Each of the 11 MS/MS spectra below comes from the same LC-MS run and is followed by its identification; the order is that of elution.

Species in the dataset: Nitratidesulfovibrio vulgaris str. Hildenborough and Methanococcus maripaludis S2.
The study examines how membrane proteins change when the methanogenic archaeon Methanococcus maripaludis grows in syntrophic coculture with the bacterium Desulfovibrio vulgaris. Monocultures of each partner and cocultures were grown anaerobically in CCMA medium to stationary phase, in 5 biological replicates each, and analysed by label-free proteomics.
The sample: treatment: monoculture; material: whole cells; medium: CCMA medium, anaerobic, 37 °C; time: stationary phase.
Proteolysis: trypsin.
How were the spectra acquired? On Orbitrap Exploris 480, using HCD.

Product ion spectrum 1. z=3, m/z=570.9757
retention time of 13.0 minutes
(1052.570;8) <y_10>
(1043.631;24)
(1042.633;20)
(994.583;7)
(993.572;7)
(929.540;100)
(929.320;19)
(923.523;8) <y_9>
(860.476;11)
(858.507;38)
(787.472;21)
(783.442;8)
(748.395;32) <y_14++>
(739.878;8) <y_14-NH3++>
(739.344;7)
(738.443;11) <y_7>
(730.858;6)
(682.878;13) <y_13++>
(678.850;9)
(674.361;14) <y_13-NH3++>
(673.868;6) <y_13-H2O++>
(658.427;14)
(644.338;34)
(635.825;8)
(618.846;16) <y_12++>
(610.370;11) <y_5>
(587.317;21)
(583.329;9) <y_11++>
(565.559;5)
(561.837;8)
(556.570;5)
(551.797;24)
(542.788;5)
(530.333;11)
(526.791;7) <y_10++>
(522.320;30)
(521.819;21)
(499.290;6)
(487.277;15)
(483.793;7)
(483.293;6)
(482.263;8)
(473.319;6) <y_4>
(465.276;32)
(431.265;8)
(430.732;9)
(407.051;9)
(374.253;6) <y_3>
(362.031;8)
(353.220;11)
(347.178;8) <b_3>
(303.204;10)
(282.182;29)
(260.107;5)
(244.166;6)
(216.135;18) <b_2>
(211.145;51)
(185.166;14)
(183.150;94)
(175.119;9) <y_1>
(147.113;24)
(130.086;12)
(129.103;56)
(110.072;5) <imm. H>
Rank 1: SKMQALENAGAHVAKR (very strong)
From protein: Succinate--CoA ligase [ADP-forming] subunit alpha (sucD, Q6LYN5) | Protein positions: 261-276

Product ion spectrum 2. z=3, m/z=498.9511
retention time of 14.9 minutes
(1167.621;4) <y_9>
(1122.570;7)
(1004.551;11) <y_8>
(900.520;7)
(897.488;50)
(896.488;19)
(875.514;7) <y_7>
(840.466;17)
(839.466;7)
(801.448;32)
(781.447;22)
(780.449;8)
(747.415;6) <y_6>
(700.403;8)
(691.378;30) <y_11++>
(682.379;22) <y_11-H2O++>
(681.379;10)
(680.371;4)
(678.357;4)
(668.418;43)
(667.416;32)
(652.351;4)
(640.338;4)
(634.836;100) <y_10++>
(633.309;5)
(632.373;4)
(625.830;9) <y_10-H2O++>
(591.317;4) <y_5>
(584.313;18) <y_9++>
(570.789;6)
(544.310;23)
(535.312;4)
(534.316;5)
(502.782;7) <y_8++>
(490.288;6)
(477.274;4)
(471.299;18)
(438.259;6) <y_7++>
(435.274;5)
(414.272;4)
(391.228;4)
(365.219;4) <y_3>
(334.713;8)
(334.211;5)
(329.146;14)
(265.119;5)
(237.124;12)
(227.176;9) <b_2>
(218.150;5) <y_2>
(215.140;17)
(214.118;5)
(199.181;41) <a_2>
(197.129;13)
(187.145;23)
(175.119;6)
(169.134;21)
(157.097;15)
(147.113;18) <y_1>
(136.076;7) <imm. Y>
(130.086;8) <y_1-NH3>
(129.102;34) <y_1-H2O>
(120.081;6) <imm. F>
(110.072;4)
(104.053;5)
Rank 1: IITYEKRPEFAK (very strong)
From protein: SAM (And some other nucleotide) binding motif (MMP1375, Q6LXH6) | Protein positions: 115-126
Likely interfering peptide: VGGDPVGGPIK/2 at m/z 498.28, with 157.10 is b_2, 214.12 is b_3, 329.15 is b_4, 414.27 is y_4, 667.42 is y_7, 839.47 is y_9, 896.49 is y_10

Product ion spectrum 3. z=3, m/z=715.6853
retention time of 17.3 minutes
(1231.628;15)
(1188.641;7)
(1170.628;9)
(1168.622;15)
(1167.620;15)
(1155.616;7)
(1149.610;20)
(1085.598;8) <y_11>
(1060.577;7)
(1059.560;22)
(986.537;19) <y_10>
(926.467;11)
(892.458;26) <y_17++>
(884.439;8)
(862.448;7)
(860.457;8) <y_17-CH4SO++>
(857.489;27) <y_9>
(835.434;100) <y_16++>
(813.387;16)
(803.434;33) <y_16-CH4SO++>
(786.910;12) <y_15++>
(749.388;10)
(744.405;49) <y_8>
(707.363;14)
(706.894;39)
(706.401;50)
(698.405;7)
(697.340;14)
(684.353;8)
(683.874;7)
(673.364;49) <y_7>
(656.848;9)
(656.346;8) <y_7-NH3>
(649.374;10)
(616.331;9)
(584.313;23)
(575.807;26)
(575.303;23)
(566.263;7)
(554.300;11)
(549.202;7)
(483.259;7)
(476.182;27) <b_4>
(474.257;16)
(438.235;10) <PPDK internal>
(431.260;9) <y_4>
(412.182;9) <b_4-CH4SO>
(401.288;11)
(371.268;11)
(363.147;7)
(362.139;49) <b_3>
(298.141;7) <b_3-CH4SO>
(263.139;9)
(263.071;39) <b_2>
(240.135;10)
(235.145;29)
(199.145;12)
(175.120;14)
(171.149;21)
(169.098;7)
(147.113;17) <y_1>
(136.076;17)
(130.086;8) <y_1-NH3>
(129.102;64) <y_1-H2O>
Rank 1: M(+15.99)DVNPPDKM(+15.99)VELAGNAGQVK (very strong)
From protein: Formate transporter (fdhC, Q6LXP8) | Protein positions: 1-20

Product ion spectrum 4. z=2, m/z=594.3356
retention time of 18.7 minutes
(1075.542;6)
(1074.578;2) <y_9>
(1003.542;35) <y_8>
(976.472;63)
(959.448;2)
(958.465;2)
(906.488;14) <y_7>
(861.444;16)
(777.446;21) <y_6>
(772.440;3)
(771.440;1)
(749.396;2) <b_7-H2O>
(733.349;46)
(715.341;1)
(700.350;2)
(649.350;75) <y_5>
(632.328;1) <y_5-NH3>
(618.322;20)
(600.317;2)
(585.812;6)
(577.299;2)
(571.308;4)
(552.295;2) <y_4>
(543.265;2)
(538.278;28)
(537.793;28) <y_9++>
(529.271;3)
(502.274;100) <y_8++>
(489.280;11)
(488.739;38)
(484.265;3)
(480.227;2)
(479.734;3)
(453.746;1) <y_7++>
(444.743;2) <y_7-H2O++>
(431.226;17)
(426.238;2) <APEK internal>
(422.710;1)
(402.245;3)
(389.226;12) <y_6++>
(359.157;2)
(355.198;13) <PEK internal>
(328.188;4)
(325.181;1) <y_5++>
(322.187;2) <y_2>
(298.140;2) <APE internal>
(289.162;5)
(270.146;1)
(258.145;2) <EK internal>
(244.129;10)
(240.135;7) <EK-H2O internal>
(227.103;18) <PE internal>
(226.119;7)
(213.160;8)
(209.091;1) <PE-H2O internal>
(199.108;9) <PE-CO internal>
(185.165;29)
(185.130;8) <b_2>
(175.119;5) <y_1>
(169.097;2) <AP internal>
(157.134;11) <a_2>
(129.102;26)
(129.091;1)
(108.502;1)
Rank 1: IAPEKPMVFR (very strong)
From protein: Arginine--tRNA ligase (argS, Q6LYG5) | Protein positions: 427-436

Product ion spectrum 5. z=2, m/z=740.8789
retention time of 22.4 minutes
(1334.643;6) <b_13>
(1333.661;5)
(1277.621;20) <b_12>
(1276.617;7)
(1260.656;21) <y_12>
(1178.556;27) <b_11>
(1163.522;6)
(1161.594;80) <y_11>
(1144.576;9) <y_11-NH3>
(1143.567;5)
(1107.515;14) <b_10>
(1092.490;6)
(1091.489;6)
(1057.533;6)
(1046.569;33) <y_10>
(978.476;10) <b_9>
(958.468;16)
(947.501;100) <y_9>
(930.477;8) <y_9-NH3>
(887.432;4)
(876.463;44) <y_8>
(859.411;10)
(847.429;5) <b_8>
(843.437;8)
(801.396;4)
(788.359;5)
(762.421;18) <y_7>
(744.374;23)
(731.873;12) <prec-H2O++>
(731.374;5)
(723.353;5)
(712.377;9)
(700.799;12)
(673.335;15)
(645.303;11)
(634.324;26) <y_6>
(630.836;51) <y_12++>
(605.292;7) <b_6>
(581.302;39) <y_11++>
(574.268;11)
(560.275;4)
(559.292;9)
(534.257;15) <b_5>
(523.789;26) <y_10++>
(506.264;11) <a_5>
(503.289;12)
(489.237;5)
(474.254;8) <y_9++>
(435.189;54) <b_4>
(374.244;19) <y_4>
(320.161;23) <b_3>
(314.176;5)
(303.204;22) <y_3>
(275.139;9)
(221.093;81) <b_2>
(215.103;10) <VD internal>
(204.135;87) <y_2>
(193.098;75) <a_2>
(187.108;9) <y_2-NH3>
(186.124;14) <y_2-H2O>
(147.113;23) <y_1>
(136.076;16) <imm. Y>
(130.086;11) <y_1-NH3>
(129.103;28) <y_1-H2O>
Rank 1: GYVDVANKMEAVGK (very strong)
From protein: DUF2193 domain-containing protein (MMP0961, Q6LYM9) | Protein positions: 38-51

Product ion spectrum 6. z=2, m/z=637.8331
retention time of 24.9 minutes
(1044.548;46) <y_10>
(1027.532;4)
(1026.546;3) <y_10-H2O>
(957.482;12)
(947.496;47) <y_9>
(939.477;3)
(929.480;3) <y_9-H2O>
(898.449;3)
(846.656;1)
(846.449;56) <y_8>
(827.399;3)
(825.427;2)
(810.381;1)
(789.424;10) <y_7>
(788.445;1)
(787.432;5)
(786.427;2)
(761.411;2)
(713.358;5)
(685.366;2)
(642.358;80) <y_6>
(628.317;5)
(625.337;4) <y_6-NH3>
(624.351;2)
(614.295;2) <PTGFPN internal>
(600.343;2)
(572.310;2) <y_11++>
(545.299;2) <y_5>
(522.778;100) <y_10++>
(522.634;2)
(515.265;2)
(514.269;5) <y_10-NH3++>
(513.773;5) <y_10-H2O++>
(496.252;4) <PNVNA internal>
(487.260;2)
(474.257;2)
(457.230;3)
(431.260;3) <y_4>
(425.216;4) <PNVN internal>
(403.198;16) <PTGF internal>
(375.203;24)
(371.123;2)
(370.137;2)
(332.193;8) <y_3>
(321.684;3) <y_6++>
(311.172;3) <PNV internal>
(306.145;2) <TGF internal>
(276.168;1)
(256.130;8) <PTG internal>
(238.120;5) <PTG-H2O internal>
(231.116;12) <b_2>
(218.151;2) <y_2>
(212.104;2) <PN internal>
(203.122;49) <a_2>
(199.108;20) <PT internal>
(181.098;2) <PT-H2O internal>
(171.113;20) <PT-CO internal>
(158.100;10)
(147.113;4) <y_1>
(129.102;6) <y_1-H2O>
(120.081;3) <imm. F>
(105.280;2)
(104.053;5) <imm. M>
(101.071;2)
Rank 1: MVPTGFPNVNAK (very strong)
From protein: Adenylosuccinate synthetase (purA, Q6LXC0) | Protein positions: 56-67

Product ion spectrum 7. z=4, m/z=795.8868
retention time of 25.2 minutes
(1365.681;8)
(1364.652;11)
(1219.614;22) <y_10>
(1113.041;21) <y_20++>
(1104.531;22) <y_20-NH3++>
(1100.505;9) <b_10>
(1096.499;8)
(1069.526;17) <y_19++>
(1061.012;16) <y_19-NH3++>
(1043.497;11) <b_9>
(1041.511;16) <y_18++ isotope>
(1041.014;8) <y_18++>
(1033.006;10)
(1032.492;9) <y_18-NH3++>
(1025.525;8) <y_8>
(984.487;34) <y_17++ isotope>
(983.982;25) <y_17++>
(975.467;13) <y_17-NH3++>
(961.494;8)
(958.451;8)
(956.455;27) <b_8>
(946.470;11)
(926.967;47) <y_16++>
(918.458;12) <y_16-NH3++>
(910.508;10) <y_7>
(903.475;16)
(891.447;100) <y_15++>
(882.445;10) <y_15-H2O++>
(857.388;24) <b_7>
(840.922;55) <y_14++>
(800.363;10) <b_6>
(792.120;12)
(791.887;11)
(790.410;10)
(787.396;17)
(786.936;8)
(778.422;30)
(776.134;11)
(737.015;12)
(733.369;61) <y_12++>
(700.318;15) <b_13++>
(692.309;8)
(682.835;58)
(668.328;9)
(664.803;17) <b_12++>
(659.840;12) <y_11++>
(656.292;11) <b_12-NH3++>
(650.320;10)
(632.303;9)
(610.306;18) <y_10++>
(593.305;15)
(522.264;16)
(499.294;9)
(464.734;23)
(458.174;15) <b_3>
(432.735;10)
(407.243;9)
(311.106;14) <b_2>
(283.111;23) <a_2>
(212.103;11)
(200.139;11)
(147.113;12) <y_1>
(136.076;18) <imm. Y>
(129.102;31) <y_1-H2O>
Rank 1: M(+15.99)YFKVDGVSGNNATSQFVGHDTTREYLK (very strong)
From protein: Small ribosomal subunit protein eS1 (rps3ae, Q6LZG0) | Protein positions: 72-99

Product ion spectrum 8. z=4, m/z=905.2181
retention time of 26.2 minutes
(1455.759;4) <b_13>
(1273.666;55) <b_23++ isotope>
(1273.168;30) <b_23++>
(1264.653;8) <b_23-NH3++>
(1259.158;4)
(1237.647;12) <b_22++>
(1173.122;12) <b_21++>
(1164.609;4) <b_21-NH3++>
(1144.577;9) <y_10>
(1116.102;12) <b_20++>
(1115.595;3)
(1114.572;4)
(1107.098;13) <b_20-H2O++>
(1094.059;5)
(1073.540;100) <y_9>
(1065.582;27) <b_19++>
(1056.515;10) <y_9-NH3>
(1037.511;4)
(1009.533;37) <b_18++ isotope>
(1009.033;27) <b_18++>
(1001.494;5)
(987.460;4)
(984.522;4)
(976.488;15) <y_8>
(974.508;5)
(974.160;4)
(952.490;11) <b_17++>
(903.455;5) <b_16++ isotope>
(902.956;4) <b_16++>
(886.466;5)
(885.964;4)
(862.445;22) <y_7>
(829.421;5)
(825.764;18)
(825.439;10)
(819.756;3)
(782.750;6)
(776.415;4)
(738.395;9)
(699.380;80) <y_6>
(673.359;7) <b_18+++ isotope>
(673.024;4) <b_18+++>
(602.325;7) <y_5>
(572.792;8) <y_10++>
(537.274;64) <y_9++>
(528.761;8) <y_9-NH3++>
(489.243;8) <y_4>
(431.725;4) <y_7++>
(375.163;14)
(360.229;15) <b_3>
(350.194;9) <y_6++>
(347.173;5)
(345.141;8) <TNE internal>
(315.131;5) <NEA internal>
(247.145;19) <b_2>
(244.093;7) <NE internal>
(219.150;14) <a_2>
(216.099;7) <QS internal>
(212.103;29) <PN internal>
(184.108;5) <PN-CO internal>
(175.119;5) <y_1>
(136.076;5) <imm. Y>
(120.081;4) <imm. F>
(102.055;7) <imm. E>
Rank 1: FVIITQSGQKESHPHDVLITNEAPNYPINAER (very strong)
From protein: Inosine-5'-monophosphate dehydrogenase (guaB, Q6M0Y5) | Protein positions: 469-500

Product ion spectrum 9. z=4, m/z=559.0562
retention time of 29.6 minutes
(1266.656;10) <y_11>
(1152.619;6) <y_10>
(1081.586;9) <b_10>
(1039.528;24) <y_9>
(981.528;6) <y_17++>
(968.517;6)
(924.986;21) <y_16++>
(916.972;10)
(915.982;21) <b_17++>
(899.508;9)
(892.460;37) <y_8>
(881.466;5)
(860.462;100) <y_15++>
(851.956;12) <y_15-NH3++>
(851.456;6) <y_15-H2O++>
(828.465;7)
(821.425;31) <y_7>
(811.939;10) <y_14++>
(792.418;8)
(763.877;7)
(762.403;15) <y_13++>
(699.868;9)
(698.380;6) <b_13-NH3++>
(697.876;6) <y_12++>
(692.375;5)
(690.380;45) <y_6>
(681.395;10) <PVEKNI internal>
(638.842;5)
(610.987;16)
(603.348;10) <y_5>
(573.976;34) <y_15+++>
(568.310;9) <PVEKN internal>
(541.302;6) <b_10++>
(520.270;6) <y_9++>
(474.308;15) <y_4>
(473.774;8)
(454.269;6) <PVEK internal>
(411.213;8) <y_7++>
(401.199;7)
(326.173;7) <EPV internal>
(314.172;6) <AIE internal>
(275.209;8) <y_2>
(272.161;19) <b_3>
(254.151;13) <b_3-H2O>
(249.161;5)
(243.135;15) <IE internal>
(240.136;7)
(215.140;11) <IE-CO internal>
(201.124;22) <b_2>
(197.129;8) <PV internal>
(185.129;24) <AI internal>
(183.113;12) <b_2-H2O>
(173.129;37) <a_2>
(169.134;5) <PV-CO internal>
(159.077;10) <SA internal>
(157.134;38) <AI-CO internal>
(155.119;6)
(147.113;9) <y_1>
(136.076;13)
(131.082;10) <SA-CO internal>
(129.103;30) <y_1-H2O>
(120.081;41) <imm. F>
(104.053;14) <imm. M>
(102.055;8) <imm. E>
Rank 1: LSAIEPVEKNIFAMSEAQKK (very strong)
From protein: Glutamine synthetase (glnA, O59648) | Protein positions: 365-384

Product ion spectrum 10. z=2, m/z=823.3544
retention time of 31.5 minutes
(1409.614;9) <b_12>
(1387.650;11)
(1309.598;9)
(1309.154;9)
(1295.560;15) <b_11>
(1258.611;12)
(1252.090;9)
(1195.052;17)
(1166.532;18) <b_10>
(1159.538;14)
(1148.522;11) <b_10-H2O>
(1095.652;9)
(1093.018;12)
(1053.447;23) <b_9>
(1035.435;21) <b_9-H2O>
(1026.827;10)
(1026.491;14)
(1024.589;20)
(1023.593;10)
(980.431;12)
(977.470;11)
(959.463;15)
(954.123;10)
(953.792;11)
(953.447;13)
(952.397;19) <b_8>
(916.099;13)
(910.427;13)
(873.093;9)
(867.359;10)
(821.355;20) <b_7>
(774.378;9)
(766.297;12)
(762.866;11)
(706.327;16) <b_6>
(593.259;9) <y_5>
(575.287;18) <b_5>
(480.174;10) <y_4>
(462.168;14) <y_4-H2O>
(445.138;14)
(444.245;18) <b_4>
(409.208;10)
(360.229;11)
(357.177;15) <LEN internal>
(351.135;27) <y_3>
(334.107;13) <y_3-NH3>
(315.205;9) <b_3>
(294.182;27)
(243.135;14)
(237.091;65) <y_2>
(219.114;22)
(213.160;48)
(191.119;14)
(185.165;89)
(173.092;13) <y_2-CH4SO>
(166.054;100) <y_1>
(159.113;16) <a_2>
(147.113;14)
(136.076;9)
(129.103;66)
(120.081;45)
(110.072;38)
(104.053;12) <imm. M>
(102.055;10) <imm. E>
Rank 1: SVKEMMDMTLENAM(+15.99) (very strong)
Likely interfering peptide: IVFALENLGFHVEASHHEVAEGQHEVDFK/4 at m/z 822.91, with 147.11 is y_1, 213.16 is b_2, 294.18 is y_2, 360.23 is b_3, 409.21 is y_3, 774.38 is y_6, 959.46 is y_8, 1159.54 is y_10, 1258.61 is y_11, 1387.65 is y_12

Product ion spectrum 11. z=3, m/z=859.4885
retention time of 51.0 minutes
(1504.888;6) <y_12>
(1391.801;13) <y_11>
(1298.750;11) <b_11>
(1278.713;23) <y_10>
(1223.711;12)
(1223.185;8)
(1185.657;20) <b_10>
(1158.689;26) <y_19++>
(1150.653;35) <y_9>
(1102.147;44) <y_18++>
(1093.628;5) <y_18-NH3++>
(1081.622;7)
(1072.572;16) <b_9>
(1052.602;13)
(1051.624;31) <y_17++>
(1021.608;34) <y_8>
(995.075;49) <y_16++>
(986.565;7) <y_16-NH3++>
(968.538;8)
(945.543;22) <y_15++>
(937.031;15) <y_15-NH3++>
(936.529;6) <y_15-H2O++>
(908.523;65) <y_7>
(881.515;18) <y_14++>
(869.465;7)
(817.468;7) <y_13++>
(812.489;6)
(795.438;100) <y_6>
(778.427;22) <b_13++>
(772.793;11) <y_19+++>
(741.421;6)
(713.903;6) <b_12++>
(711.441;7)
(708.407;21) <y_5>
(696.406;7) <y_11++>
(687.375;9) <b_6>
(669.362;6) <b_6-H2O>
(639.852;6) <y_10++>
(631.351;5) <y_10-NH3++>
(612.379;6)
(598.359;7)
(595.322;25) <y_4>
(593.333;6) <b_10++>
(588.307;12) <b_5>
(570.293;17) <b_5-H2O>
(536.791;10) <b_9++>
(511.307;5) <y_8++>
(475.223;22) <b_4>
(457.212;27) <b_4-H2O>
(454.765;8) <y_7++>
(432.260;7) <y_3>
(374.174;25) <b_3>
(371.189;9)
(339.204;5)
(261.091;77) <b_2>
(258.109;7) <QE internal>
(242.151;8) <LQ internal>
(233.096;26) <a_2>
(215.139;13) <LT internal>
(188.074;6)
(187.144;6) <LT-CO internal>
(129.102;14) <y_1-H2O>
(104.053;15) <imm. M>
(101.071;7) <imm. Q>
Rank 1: MELTIVQKEILQELISIYREK (very strong)
From protein: CBS domain-containing protein (MMP0052, Q6M165) | Protein positions: 1-21